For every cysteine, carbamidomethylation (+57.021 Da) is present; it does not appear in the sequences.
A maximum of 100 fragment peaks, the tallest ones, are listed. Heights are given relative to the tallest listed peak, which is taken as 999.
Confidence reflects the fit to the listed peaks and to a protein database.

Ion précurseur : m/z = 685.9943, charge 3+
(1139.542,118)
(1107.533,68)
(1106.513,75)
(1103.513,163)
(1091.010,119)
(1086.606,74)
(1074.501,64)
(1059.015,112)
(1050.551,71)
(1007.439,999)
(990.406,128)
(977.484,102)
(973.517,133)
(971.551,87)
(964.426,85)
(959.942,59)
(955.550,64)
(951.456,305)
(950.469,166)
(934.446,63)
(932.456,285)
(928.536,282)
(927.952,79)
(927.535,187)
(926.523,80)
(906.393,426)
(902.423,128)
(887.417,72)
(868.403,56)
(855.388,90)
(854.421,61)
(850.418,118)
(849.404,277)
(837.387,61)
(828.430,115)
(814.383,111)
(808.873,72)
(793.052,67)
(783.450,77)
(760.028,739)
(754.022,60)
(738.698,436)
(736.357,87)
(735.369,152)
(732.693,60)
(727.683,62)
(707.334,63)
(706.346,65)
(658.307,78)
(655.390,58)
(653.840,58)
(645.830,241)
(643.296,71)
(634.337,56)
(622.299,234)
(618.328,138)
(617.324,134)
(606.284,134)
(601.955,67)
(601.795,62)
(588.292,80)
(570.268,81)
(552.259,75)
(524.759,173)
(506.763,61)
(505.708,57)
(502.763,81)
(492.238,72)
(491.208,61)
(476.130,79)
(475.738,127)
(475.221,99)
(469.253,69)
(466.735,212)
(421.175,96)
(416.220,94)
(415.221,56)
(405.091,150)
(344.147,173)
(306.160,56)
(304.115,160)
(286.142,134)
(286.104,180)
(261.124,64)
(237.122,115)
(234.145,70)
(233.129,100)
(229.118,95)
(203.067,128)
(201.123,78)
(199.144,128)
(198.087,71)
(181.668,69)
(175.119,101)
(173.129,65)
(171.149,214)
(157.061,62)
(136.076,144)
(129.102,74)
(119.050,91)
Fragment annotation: 175.119 y1 +R, 306.160 y2 +M, 492.238 y3 +W, 606.284 y4 +N, 906.393 y7 +GNE, 1007.439 y8 +T, 1106.513 y9 +V, 622.299 b6, 735.369 b7 +I, 950.469 b9 +NT, 475.738 b9^2, 475.221 y3-17, 990.406 y8-17, 932.456 b9-18, 466.735 b9-18^2
Best candidate: IAHNGEINTVTGNENWMR
Assignment confidence: 0.99
PTMs: none; Molecular formula: C86H134N28O29S; Precursor error: +0.9 ppm; Bond coverage: 9 of 17; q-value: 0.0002; Source protein: Glutamate synthase [NADPH] large chain (gltB, P96218); Protein's organism: Mycobacterium tuberculosis

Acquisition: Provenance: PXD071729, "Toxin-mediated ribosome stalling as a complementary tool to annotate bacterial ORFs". The sample was sourced from Mycobacterium tuberculosis H37Rv. Digestion protease: trypsin. Acquired on Orbitrap Eclipse.